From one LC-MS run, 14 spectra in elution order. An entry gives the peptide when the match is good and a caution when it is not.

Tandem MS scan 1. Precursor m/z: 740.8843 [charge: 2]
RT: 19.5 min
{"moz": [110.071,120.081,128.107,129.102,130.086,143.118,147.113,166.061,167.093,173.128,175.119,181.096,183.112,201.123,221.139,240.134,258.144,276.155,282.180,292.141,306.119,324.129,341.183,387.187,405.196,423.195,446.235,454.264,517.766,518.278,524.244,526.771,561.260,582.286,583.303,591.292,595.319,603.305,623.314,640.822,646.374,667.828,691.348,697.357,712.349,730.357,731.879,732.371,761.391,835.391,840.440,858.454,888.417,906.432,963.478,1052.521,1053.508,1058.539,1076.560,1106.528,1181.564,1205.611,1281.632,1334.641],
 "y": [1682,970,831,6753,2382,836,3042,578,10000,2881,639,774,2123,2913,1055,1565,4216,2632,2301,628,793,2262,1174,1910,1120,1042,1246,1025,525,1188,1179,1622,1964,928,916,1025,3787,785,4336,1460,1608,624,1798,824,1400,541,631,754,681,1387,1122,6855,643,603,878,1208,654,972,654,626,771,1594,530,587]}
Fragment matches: 147.113 (y1+ +K) | 276.155 (y2+ +E) | 405.196 (y3+ +E) | 518.278 (y4+ +L) | 646.374 (y5+ +K) | 761.391 (y6+ +D) | 858.454 (y7+ +P) | 1052.521 (y8+ +H(+57.02)) | 526.771 (y8++) | 1181.564 (y9+ +E) | 591.292 (y9++) | 640.822 (y10++ +V) | 691.348 (y11++ +T) | 201.123 (b2+ +VT) | 623.314 (b5+ +VEH(+57.02)) | 835.391 (b7+ +PD) | 963.478 (b8+ +K) | 1076.560 (b9+ +L) | 1205.611 (b10+ +E) | 603.305 (b10++) | 1334.641 (b11+ +E) | 667.828 (b11++) | 129.102 (y1-H2O+) | 130.086 (y1-NH3+) | 258.144 (y2-H2O+) | 387.187 (y3-H2O+) | 840.440 (y7-H2O+) | 517.766 (y8-H2O++) | 582.286 (y9-H2O++) | 183.112 (b2-H2O+) | 282.180 (b3-H2O+) | 1058.539 (b9-H2O+) | 173.128 (a2+) | 595.319 (a5+) | 731.879 (prec-H2O++) | 732.371 (prec-NH3++) | 292.141 (H(+57.02)P internal) | 306.119 (EH(+57.02)-H2O internal) | 324.129 (EH(+57.02) internal) | 341.183 (PDK internal) | 423.195 (VEH(+57.02) internal) | 454.264 (PDKL internal) | 524.244 (TVEH(+57.02) internal) | 583.303 (PDKLE internal) | 712.349 (PDKLEE internal) | 110.071 (immonium H)
Top hit: VTVEH(+57.02)PDKLEEK
Confidence: moderate, 75%
Could also be: another sequence or form - very weak, 25%

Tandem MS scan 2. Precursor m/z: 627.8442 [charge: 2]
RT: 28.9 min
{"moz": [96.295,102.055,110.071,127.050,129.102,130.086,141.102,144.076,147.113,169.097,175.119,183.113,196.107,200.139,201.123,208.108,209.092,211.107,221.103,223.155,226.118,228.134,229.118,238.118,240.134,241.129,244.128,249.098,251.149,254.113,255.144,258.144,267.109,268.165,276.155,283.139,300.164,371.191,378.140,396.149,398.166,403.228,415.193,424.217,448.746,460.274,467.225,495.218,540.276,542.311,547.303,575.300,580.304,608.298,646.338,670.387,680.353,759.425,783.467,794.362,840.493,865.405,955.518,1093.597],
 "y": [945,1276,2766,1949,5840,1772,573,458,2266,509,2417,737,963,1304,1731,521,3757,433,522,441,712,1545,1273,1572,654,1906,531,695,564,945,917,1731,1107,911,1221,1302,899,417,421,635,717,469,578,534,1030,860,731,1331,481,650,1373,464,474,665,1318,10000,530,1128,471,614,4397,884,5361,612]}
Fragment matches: 175.119 (y1+ +R) | 403.228 (y3+ +VE) | 670.387 (y6+ +PAV) | 783.467 (y7+ +I) | 840.493 (y8+ +G) | 955.518 (y9+ +D) | 542.311 (y10++ +K) | 300.164 (b2+ +(+57.02)-NK) | 415.193 (b3+ +D) | 283.139 (b2-NH3+) | 398.166 (b3-NH3+) | 144.076 (a1+) | 268.165 (GIP internal) | 102.055 (immonium E)
Top hit: (+57.02)-NKDGIPAVVER
Confidence: strong, 85%
Could also be: another sequence or form - very weak, 15%

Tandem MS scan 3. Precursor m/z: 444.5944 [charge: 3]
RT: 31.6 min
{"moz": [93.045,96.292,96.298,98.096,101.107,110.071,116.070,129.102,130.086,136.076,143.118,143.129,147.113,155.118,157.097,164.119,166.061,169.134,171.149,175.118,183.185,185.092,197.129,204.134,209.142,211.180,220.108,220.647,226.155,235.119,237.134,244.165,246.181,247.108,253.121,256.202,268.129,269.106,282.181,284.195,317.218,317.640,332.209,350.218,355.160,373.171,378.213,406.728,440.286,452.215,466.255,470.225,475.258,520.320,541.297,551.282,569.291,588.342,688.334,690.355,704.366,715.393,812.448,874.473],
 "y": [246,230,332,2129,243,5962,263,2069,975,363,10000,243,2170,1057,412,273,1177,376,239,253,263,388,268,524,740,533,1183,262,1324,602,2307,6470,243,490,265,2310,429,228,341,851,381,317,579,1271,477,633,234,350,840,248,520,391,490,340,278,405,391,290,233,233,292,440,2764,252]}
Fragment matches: 147.113 (y1+ +K) | 244.165 (y2+ +P) | 440.286 (y4+ +PV) | 220.647 (y4++) | 715.393 (y7+ +STS) | 812.448 (y8+ +P) | 406.728 (y8++) | 475.258 (y9++ +H) | 284.195 (b2+ +(+57.02)-LL) | 520.320 (b4+ +VH) | 129.102 (y1-H2O+) | 130.086 (y1-NH3+) | 226.155 (y2-H2O+) | 466.255 (y9-H2O++) | 874.473 (b8-H2O+) | 143.118 (a1+) | 256.202 (a2+) | 157.097 (PS-CO internal) | 169.134 (PV-CO internal) | 185.092 (PS internal) | 197.129 (PV internal) | 235.119 (HP internal) | 237.134 (VH internal) | 350.218 (LVH internal) | 373.171 (PSTS internal) | 470.225 (PSTSP internal) | 569.291 (PSTSPV internal) | 101.107 (immonium K) | 110.071 (immonium H)
Top hit: (+57.02)-LLVHPSTSPVPK
Confidence: moderate, 70%
Could also be: another sequence or form - very weak, 30%

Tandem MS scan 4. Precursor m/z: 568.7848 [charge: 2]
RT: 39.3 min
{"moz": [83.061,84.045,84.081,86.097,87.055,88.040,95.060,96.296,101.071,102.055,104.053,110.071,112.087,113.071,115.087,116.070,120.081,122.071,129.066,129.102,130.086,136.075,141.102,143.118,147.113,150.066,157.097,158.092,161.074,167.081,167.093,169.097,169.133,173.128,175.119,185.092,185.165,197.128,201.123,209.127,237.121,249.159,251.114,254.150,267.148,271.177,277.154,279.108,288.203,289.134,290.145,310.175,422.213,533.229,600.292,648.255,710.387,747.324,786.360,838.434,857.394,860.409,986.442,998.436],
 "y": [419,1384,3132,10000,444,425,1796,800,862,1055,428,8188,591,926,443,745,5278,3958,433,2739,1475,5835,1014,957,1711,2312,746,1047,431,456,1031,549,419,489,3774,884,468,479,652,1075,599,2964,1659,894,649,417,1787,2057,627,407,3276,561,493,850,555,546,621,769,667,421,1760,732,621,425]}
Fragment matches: 175.119 (y1+ +R) | 290.145 (y2+ +D) | 533.229 (y4+ +QN(+0.98)) | 648.255 (y5+ +D) | 747.324 (y6+ +V) | 860.409 (y7+ +L) | 277.154 (b2+ +IY) | 158.092 (y1-NH3+) | 249.159 (a2+) | 84.045 (immonium Q-NH3) | 86.097 (immonium L/I) | 88.040 (immonium D) | 101.071 (immonium Q) | 112.087 (immonium R-NH3) | 136.075 (immonium Y)
Top hit: IYLVDQN(+0.98)DR
Confidence: strong, 90%
Could also be: IYLVDQ(+0.98)NDR - very weak, 10%

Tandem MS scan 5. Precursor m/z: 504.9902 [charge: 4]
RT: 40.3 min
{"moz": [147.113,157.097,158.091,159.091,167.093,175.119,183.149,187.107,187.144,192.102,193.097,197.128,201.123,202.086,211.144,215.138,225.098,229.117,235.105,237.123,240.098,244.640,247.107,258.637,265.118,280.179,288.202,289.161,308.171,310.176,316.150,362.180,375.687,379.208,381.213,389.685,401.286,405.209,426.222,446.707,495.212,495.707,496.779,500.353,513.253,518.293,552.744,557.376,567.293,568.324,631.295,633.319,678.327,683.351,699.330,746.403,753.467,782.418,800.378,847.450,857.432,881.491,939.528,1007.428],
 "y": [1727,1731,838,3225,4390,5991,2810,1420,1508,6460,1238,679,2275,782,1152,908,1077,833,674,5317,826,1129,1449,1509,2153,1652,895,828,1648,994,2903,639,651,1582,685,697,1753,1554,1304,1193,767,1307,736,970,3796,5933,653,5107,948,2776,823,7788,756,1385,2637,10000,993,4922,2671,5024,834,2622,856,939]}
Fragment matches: 175.119 (y1+ +R) | 289.161 (y2+ +N) | 426.222 (y3+ +H) | 513.253 (y4+ +S) | 699.330 (y5+ +W) | 800.378 (y6+ +T) | 308.171 (b2+ +(+57.02)-HI) | 379.208 (b3+ +A) | 258.637 (b4++ +H) | 631.295 (b5+ +D) | 316.150 (b5++) | 389.685 (b6++ +F) | 446.707 (b7++ +N) | 1007.428 (b8+ +D) | 552.744 (b9++ +P) | 158.091 (y1-NH3+) | 495.212 (b8-H2O++) | 495.707 (b8-NH3++) | 167.093 (a1+) | 280.179 (a2+) | 159.091 (immonium W)
Top hit: (+57.02)-HIAHDFNDPLTWSHNR
Confidence: weak, 50%
Could also be: H(+57.02)IAHDFNDPLTWSHNR - very weak, 25%; another sequence or form - very weak, 25%

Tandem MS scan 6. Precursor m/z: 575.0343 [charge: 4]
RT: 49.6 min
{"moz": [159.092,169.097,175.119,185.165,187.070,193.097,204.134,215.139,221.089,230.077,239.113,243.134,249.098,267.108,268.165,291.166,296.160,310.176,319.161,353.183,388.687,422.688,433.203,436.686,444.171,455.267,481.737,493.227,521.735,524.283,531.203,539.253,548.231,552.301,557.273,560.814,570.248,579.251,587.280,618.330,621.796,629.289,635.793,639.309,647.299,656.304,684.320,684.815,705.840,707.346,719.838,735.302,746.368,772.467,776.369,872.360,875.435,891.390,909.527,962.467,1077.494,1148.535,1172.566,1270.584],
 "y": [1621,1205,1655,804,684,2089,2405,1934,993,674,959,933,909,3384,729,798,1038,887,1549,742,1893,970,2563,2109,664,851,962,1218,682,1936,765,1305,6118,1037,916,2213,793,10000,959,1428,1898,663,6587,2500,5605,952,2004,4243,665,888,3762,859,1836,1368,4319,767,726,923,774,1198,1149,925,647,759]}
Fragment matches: 204.134 (y2+ +GK) | 319.161 (y3+ +D) | 433.203 (y4+ +N) | 548.231 (y5+ +N(+0.98)) | 647.299 (y6+ +V) | 746.368 (y7+ +V) | 267.108 (b2+ +HE) | 735.302 (b8+) | 872.360 (b9+ +H) | 436.686 (b9++) | 493.227 (b10++ +L) | 521.735 (b11++ +G) | 579.251 (b12++ +D) | 1270.584 (b13+ +L) | 635.793 (b13++) | 684.320 (b14++ +P) | 719.838 (b15++ +A) | 531.203 (y5-NH3+) | 629.289 (y6-H2O+) | 249.098 (b2-H2O+) | 570.248 (b12-H2O++) | 239.113 (a2+) | 169.097 (PA internal) | 187.070 (EG internal) | 230.077 (N(+0.98)N internal) | 444.171 (VN(+0.98)ND internal)
Top hit: HEGPEGAGHLGDLPALVVN(+0.98)NDGK
Confidence: strong, 90%
Could also be: HEGPEGAGHLGDLPALVVNN(+0.98)DGK - very weak, 5%

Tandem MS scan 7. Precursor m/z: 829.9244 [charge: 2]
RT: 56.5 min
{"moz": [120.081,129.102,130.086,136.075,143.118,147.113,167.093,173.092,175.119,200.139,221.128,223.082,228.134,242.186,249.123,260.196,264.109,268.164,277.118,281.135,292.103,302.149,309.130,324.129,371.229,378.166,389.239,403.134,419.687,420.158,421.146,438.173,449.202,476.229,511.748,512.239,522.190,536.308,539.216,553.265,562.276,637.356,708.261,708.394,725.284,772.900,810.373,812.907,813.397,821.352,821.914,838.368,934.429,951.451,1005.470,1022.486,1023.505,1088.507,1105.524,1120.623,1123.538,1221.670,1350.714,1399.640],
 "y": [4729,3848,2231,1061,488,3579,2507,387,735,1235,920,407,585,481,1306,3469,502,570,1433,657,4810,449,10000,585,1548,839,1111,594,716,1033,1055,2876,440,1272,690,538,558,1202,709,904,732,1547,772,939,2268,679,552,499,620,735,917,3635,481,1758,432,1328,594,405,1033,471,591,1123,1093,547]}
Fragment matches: 147.113 (y1+ +K) | 260.196 (y2+ +L) | 389.239 (y3+ +E) | 536.308 (y4+ +F) | 637.356 (y5+ +T) | 708.394 (y6+ +A) | 1120.623 (y10+) | 1221.670 (y11+ +T) | 1350.714 (y12+ +E) | 772.900 (y13++ +H(+57.02)) | 309.130 (b2+ +NH(+57.02)) | 438.173 (b3+ +E) | 539.216 (b4+ +T) | 725.284 (b6+ +GE) | 838.368 (b7+ +L) | 419.687 (b7++) | 951.451 (b8+ +L) | 476.229 (b8++) | 1022.486 (b9+ +A) | 511.748 (b9++) | 1123.538 (b10+ +T) | 562.276 (b10++) | 1399.640 (b12+ +FE) | 129.102 (y1-H2O+) | 130.086 (y1-NH3+) | 242.186 (y2-H2O+) | 371.229 (y3-H2O+) | 292.103 (b2-NH3+) | 420.158 (b3-H2O+) | 421.146 (b3-NH3+) | 522.190 (b4-NH3+) | 708.261 (b6-NH3+) | 934.429 (b8-NH3+) | 1005.470 (b9-NH3+) | 1105.524 (b10-H2O+) | 553.265 (b10-H2O++) | 281.135 (a2+) | 810.373 (a7+) | 173.092 (AT internal) | 221.128 (TF-CO internal) | 249.123 (TF internal) | 277.118 (FE internal) | 324.129 (H(+57.02)E internal) | 378.166 (TFE internal) | 449.202 (ATFE internal) | 120.081 (immonium F)
Top hit: NH(+57.02)ETGELLATFELK
Confidence: moderate, 75%
Could also be: another sequence or form - very weak, 25%

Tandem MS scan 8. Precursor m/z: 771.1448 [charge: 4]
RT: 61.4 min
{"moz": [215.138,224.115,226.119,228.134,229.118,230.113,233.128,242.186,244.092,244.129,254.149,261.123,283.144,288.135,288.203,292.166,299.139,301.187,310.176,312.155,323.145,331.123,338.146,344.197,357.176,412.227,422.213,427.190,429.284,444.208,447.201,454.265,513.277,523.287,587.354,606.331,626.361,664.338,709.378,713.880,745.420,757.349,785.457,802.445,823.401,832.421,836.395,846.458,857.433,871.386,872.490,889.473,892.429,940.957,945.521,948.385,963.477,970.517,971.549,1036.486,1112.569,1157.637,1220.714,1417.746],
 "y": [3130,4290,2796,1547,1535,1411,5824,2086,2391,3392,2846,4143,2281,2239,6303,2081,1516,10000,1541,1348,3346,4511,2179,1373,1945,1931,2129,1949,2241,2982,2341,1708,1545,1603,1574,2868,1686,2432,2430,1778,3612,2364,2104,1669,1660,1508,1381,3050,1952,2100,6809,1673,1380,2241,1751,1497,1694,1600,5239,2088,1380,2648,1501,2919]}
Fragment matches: 301.187 (y3+ +PGK) | 429.284 (y4+ +K) | 785.457 (y7+ +NEL) | 872.490 (y8+ +S) | 971.549 (y9+ +V) | 1157.637 (y10+ +W) | 1417.746 (y12+ +PY) | 709.378 (y12++) | 292.166 (b2+ +YK) | 606.331 (b5+ +EGK) | 802.445 (b7+ +PV) | 1112.569 (b9+ +FY) | 832.421 (b13++) | 823.401 (b13-H2O++) | 331.123 (SNE internal) | 344.197 (PVF internal) | 357.176 (NEL internal) | 444.208 (SNEL internal) | 447.201 (PYW internal)
Top hit: YKEGKPVFYYTWTPYWVSNELKPGK picked at isotope +1
Confidence: strong, 90%

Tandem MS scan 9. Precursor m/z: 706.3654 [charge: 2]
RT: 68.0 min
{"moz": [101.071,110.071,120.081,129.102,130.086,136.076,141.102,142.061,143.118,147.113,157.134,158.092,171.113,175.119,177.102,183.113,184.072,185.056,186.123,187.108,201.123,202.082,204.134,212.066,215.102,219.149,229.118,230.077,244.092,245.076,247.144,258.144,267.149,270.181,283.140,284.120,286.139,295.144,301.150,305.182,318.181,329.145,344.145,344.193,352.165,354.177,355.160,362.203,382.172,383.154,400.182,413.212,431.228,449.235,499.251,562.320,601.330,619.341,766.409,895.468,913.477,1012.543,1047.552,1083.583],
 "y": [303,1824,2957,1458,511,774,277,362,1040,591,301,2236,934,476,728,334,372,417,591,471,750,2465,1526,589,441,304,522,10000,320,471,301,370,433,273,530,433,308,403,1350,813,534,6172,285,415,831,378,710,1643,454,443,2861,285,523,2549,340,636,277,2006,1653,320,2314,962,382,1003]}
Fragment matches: 147.113 (y1+ +K) | 204.134 (y2+ +G) | 305.182 (y3+ +T) | 362.203 (y4+ +G) | 449.235 (y5+ +S) | 562.320 (y6+ +L) | 619.341 (y7+ +G) | 766.409 (y8+ +F) | 913.477 (y9+ +F) | 1012.543 (y10+ +V) | 1083.583 (y11+ +A) | 230.077 (b2+ +(+57.02)-GD) | 329.145 (b3+ +V) | 400.182 (b4+ +A) | 499.251 (b5+ +V) | 129.102 (y1-H2O+) | 130.086 (y1-NH3+) | 186.123 (y2-H2O+) | 187.108 (y2-NH3+) | 344.193 (y4-H2O+) | 431.228 (y5-H2O+) | 601.330 (y7-H2O+) | 895.468 (y9-H2O+) | 212.066 (b2-H2O+) | 382.172 (b4-H2O+) | 202.082 (a2+) | 301.150 (a3+) | 143.118 (VA-CO internal) | 171.113 (VA internal) | 183.113 (LS-H2O internal) | 201.123 (LS internal) | 215.102 (DV internal) | 219.149 (VF-CO internal) | 247.144 (VF internal) | 258.144 (GLS internal) | 267.149 (FF-CO internal) | 270.181 (VAV internal) | 286.139 (DVA internal) | 295.144 (FF internal) | 318.181 (AVF internal) | 352.165 (FFG internal) | 120.081 (immonium F)
Top hit: (+57.02)-GDVAVFFGLSGTGK
Confidence: moderate, 65%
Could also be: GD(+57.02)VAVFFGLSGTGK - very weak, 5%; another sequence or form - very weak, 30%

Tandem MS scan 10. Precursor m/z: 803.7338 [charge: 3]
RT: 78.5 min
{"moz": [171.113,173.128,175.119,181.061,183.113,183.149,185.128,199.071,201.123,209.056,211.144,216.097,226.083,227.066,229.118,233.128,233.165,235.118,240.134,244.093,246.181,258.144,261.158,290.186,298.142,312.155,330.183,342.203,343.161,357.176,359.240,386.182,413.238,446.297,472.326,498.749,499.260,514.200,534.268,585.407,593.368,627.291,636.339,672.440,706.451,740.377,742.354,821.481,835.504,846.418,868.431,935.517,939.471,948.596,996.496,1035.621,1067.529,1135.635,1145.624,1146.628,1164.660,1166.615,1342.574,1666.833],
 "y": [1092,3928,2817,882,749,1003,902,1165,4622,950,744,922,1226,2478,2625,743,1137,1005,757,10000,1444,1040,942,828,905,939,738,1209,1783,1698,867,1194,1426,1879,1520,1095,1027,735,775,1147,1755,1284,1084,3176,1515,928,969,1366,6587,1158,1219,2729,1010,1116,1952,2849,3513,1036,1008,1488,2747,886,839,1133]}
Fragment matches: 246.181 (y2+ +VK) | 446.297 (y4+ +SL) | 593.368 (y5+ +F) | 706.451 (y6+ +L) | 821.481 (y7+ +D) | 935.517 (y8+ +N) | 1135.635 (y10+ +SL) | 1666.833 (y15+) | 244.093 (b2+ +DQ) | 357.176 (b3+ +I) | 742.354 (b6+ +FTH) | 226.083 (b2-H2O+) | 227.066 (b2-NH3+) | 1342.574 (b12-H2O+) | 216.097 (a2+) | 343.161 (LND internal) | 386.182 (FTH internal)
Top hit: DQIFTHPSMSESLNDLFSLVK picked at isotope +1
Confidence: very strong, 99%

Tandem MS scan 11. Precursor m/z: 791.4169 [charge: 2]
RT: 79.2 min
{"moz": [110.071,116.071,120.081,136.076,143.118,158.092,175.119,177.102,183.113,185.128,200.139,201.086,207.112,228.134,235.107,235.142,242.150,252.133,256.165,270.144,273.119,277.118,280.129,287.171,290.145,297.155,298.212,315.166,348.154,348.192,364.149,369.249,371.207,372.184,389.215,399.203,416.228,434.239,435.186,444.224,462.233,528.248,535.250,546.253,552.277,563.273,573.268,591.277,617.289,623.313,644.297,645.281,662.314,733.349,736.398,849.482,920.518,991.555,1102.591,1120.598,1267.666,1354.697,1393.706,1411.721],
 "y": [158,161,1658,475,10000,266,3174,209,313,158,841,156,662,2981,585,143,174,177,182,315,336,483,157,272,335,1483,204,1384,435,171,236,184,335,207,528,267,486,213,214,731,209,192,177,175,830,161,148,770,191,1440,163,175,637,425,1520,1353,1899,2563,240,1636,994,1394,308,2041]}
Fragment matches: 175.119 (y1+ +R) | 290.145 (y2+ +D) | 389.215 (y3+ +V) | 552.277 (y4+ +Y) | 623.313 (y5+ +A) | 736.398 (y6+ +L) | 849.482 (y7+ +L) | 920.518 (y8+ +A) | 991.555 (y9+ +A) | 1120.598 (y10+ +E) | 1267.666 (y11+ +F) | 1354.697 (y12+ +S) | 1411.721 (y13+ +G) | 228.134 (b2+ +(+57.02)-IG) | 315.166 (b3+ +S) | 462.233 (b4+ +F) | 591.277 (b5+ +E) | 662.314 (b6+ +A) | 733.349 (b7+ +A) | 158.092 (y1-NH3+) | 273.119 (y2-NH3+) | 371.207 (y3-H2O+) | 372.184 (y3-NH3+) | 535.250 (y4-NH3+) | 1102.591 (y10-H2O+) | 1393.706 (y13-H2O+) | 297.155 (b3-H2O+) | 444.224 (b4-H2O+) | 573.268 (b5-H2O+) | 644.297 (b6-H2O+) | 143.118 (a1+) | 200.139 (a2+) | 287.171 (a3+) | 434.239 (a4+) | 185.128 (AL internal) | 201.086 (EA internal) | 207.112 (SF-CO internal) | 235.107 (SF internal) | 256.165 (AAL internal) | 277.118 (FE internal) | 298.212 (ALL internal) | 348.154 (FEA internal) | 348.192 (LAY internal) | 364.149 (SFE internal) | 369.249 (AALL internal) | 435.186 (SFEA internal) | 120.081 (immonium F) | 136.076 (immonium Y)
Top hit: (+57.02)-IGSFEAALLAYVDR
Confidence: moderate, 75%
Could also be: another sequence or form - very weak, 25%

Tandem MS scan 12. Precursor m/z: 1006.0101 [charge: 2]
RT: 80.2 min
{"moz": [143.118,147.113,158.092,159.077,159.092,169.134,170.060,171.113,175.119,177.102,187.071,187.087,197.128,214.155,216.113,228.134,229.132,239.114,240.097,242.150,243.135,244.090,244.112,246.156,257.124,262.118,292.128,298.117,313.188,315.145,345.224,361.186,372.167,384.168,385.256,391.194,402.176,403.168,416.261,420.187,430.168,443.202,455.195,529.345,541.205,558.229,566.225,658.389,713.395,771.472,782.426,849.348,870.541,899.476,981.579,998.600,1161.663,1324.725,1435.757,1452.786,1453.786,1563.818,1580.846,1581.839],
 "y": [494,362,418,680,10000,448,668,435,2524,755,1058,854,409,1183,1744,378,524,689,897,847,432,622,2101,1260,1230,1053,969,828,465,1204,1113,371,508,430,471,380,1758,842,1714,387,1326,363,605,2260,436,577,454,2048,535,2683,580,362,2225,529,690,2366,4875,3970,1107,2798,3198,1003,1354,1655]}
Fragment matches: 175.119 (y1+ +R) | 246.156 (y2+ +A) | 345.224 (y3+ +V) | 416.261 (y4+ +A) | 529.345 (y5+ +L) | 658.389 (y6+ +E) | 771.472 (y7+ +I) | 870.541 (y8+ +V) | 998.600 (y9+ +Q) | 1161.663 (y10+ +Y) | 1324.725 (y11+ +Y) | 1452.786 (y12+ +Q) | 1580.846 (y13+ +Q) | 187.071 (b2+ +DA) | 244.090 (b3+ +G) | 430.168 (b4+ +W) | 558.229 (b5+ +Q) | 849.348 (b7+ +QY) | 158.092 (y1-NH3+) | 229.132 (y2-NH3+) | 981.579 (y9-NH3+) | 1435.757 (y12-NH3+) | 1563.818 (y13-NH3+) | 541.205 (b5-NH3+) | 159.077 (a2+) | 402.176 (a4+) | 143.118 (AV-CO internal) | 171.113 (AV internal) | 228.134 (QV internal) | 242.150 (AVA internal) | 243.135 (IE internal) | 257.124 (QQ internal) | 292.128 (QY internal) | 315.145 (WQ internal) | 372.167 (GWQ internal) | 391.194 (YQV internal) | 420.187 (QQY internal) | 443.202 (WQQ internal) | 455.195 (QYY internal) | 159.092 (immonium W) | 1453.786 (y12+ isotope) | 1581.839 (y13+ isotope)
Top hit: DAGWQQYYQVIELAVAR picked at isotope +1
Confidence: very strong, 99%

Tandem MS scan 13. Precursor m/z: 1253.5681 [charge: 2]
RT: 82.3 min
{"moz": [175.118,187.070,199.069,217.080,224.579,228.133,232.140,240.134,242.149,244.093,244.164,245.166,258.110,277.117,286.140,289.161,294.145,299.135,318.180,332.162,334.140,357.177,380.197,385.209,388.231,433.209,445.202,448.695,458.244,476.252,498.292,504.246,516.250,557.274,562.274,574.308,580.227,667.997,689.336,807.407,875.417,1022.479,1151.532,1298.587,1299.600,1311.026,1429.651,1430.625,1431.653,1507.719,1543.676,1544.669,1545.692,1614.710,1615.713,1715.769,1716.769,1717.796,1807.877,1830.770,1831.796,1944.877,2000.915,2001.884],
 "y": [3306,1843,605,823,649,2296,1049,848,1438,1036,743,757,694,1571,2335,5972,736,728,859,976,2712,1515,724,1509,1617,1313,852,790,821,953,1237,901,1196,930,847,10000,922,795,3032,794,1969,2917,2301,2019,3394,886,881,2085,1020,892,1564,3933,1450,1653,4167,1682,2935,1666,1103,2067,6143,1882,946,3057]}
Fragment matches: 175.118 (y1+ +R) | 232.140 (y2+ +G) | 289.161 (y3+ +G) | 388.231 (y4+ +V) | 574.308 (y5+ +W) | 689.336 (y6+ +D) | 875.417 (y7+ +W) | 1022.479 (y8+ +F) | 1151.532 (y9+ +E) | 1298.587 (y10+ +F) | 1429.651 (y11+ +M) | 1544.669 (y12+ +N(+0.98)) | 1615.713 (y13+ +A) | 1716.769 (y14+ +T) | 1831.796 (y15+ +D) | 1944.877 (y16+ +I) | 2001.884 (y17+ +G) | 228.133 (b3+ +AVG) | 357.177 (b4+ +E) | 504.246 (b5+ +F) | 557.274 (y5-NH3+) | 476.252 (a5+) | 187.070 (GE internal) | 217.080 (DT internal) | 277.117 (EF internal) | 286.140 (VGE internal) | 318.180 (FGI internal) | 334.140 (GEF internal) | 433.209 (VGEF internal) | 1299.600 (y10+ isotope)
Top hit: AVGEFGIDTAN(+0.98)MFEFWDWVGGR picked at isotope +1
Confidence: weak, 60%
Could also be: AVGEFGIDTANMFEFWDWVGGR picked at isotope +2 - very weak, 30%

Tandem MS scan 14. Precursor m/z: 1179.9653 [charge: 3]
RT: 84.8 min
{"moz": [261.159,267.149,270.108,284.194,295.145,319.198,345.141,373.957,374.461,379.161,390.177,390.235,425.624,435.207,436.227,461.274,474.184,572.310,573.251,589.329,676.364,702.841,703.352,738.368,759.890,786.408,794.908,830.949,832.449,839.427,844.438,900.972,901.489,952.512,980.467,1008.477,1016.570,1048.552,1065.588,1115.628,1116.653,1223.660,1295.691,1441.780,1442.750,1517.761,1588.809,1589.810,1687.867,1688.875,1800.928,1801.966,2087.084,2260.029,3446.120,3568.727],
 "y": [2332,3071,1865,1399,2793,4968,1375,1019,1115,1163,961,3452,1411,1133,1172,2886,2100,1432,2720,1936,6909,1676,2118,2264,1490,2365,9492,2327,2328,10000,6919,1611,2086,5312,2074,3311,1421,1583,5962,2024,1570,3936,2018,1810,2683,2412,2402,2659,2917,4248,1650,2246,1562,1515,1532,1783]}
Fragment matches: 319.198 (y3+ +TAK) | 390.235 (y4+ +A) | 461.274 (y5+ +A) | 589.329 (y6+ +Q) | 676.364 (y7+ +S) | 839.427 (y8+ +Y) | 952.512 (y9+ +L) | 1065.588 (y10+ +L) | 1223.660 (y12+ +SA) | 1441.780 (y14+ +FA) | 345.141 (b4+) | 474.184 (b5+ +E) | 573.251 (b6+ +V) | 1008.477 (b10+) | 702.841 (b13++ +PWL) | 1517.761 (b14+ +L) | 1588.809 (b15+ +A) | 794.908 (b15++) | 1687.867 (b16+ +V) | 844.438 (b16++) | 1800.928 (b17+ +I) | 900.972 (b17++) | 572.310 (y6-NH3+) | 1048.552 (y10-NH3+) | 270.108 (b3-H2O+) | 786.408 (b15-NH3++) | 261.159 (IF internal) | 267.149 (FF-CO internal) | 284.194 (LAV internal) | 295.145 (FF internal) | 379.161 (YSQ internal) | 436.227 (IQGH internal) | 1589.810 (b15+ isotope) | 1688.875 (b16+ isotope)
Top hit: DTAGEVIQGHPWLLAVIFFFASALLYSQAATAK picked at isotope +2
Confidence: very strong, 99%

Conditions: The material is from Escherichia coli. enzyme=trypsin. Spectra were recorded on Q Exactive using HCD fragmentation.